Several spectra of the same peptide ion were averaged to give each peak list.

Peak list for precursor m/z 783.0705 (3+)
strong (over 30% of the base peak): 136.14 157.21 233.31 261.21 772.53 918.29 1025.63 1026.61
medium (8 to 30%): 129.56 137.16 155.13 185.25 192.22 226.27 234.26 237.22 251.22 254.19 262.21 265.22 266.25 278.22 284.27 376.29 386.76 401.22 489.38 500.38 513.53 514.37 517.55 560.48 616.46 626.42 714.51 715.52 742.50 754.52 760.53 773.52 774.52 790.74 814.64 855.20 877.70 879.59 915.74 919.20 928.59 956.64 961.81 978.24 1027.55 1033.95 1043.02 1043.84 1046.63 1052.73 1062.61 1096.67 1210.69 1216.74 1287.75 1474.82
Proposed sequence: FIVGDLDITYNAPGVPDYIHK (0.99)
Molecular formula: C110H163N25O32; Calculated mass: 2346.1896 Da; Backbone bonds with an ion: 9 of 20; Order not shown by the fragments: F1-I2, V3-D7, T9-Y10, G14-V15, P16-I19, H20-K21
Fragment annotation:
136.14,Imm-Y
233.31,a(2)
261.21,b(2)
266.25,y(2)-H2O
284.27,y(2)
386.76,y(6)++
513.53,y(9)++
560.48,y(4) or b(10)-H2O++
626.42,b(11)++
742.50,b(7)-H2O
754.52,y(6)-H2O
760.53,b(7)
772.53,y(6)
773.52,y(6) M+1
928.59,y(8)
956.64,b(9)-H2O
1025.63,y(9)
1026.61,y(9) M+1
1096.67,y(10)
1210.69,y(11)
1474.82,y(13)

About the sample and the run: Organism(s): Zea mays. Fragmentation: HCD. Expect fragment mass errors of up to 0.5 m/z.